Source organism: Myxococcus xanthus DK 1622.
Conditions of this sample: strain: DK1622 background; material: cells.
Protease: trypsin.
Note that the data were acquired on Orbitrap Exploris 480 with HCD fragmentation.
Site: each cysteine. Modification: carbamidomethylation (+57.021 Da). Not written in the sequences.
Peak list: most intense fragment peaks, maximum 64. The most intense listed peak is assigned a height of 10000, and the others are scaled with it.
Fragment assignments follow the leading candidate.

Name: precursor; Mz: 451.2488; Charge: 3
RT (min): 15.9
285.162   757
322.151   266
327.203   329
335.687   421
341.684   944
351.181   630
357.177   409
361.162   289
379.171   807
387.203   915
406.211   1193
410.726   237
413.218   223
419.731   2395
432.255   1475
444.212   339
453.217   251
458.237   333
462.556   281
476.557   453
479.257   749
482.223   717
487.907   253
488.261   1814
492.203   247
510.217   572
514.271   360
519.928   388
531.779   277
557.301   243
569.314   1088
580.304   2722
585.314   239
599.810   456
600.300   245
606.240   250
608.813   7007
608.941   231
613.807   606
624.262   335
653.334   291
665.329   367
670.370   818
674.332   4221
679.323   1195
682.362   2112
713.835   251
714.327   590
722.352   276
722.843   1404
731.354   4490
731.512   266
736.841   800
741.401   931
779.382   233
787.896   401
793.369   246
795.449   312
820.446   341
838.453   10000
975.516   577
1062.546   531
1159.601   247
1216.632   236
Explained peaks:
b8 838.453
b11-H2O²⁺ 580.304
y6 682.362
y6²⁺ 341.684
b6 670.370
internal NEI 357.177
y6-NH3 665.329
y4 514.271
b8-H2O 820.446
b4 444.212
y7 795.449
b11-H2O 1159.601
b5 557.301
y5 585.314
y3 413.218
Proposed sequence: VTNEIIPATTHR, 0.99
Calculated monoisotopic mass: 1350.7256 Da
Mass error: -0.7 ppm
Share of listed intensity explained: 31%
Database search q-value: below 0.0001
Protein's organism: Myxococcus xanthus
Residues whose order the peaks leave open: V1-E4, T10-R12
Looks chimeric with: MVINMGPSHPATHGTVR [z=4] - y4 432.255, y5 569.314, y7 741.401, y9 975.516, y10 1062.546